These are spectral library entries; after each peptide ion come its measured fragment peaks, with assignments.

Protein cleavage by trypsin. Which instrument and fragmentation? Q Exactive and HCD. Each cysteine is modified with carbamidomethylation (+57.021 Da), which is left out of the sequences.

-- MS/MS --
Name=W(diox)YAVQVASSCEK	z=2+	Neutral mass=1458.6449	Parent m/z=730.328
MZ	height	Annotation
101.071	165	imm. Q
120.080	342
129.102	280	y1-H2O
136.075	565	imm. Y
141.065	140
143.117	750
146.059	202
147.112	207	y1
171.112	172
173.091	151
175.118	428
199.107	274
200.138	473
201.065	270
201.086	284
201.123	148
207.112	309
212.138	199
228.133	728
230.076	167
233.164	250
235.107	741
240.133	219
242.149	231
258.143	165	y2-H2O
273.086	163
290.113	233
299.170	150	int. AVQ
334.173	206	int. YAV
341.216	243
343.161	254
344.159	218
354.142	482	a2
357.175	502
382.138	208	b2
453.175	181	b3
462.235	171	int. YAVQ
470.259	385
504.240	137	y9++
523.213	186	y4
559.278	252
608.817	249
610.246	478	y5
631.278	159
648.292	279
673.322	214
675.341	145
681.284	1000	y6
721.318	168	p-H2O++
761.374	226
780.352	935	y7
889.435	218
890.414	389
891.389	451	y8-NH3
902.511	157
908.412	782	y8
989.478	172
1007.479	467	y9
1018.477	358
1046.486	352
1078.514	611	y10
1117.537	476
1230.602	136
1241.581	179	y11
Confidence: 90%

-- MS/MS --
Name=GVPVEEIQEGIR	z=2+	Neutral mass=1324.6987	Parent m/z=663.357
MZ	height	Annotation
101.071	48	imm. Q
102.055	50	imm. E
110.071	36
120.081	117
129.102	306	a2
130.086	36
136.075	126
143.117	78	int. GI-CO
147.112	70
157.097	54	b2
157.133	41
169.133	457	int. VP-CO
171.112	36	int. GI
173.128	63
175.118	186	y1
185.128	37
185.164	92
187.071	31	int. EG
187.107	43
197.128	330	int. VP
199.180	34
201.123	61
204.134	32
213.159	46
215.138	37
242.185	56
254.148	69	b3
270.180	32
326.171	109	int. PVE
333.186	35
343.164	169
345.223	107	y3
370.123	53
401.208	41
449.761	39
455.210	104	int. PVEE
463.760	44
474.267	73	y4
503.293	46
568.296	37	int. PVEEI
576.306	50	y10-H2O++
585.309	1000	y10++
590.324	76
602.324	135	y5
627.313	38
644.342	171
645.346	219
673.321	33
685.321	32
701.359	48
702.340	65
715.409	122	y6
719.370	38
834.390	86
844.450	153	y7
853.442	36
859.475	56
859.965	45
955.476	33	y8-H2O
963.433	95
973.490	499	y8
1062.510	41
1072.559	112	y9
1169.611	112	y10
Confidence: 99%

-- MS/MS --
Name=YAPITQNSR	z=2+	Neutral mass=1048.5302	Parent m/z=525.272
MZ	height	Annotation
74.061	47	imm. T
84.045	66	imm. Q-NH3
84.081	71
86.097	238	imm. L/I
88.040	26
96.773	35
101.071	51	imm. Q
102.055	62
110.071	43
120.080	37
129.102	119
130.086	36
136.075	257	imm. Y
141.065	41
143.117	171
147.112	75
155.081	51
173.092	46
175.118	96	y1
183.076	38
183.149	446	int. PI-CO
187.107	42
198.087	72
199.071	37
203.102	31
204.134	29
207.112	325	a2
211.143	198	int. PI
216.098	27
230.149	30
231.097	32
235.106	120	b2
244.164	85
254.150	26
262.150	29	y2
268.164	26
272.170	25
274.118	27
306.181	43
312.190	37	int. PIT
376.193	35	y3
399.216	143	y7-H2O++
408.220	1000	y7++
443.738	38	y8++
465.244	36
472.200	34
473.211	28
504.250	77	y4
588.274	34	y5-NH3
605.297	643	y5
621.301	25
634.276	78
637.293	28
670.332	27
716.368	91
718.382	146	y6
747.353	32
748.312	27
766.340	39
790.421	32
815.432	375	y7
819.411	27
834.405	27
879.423	73
Confidence: 99%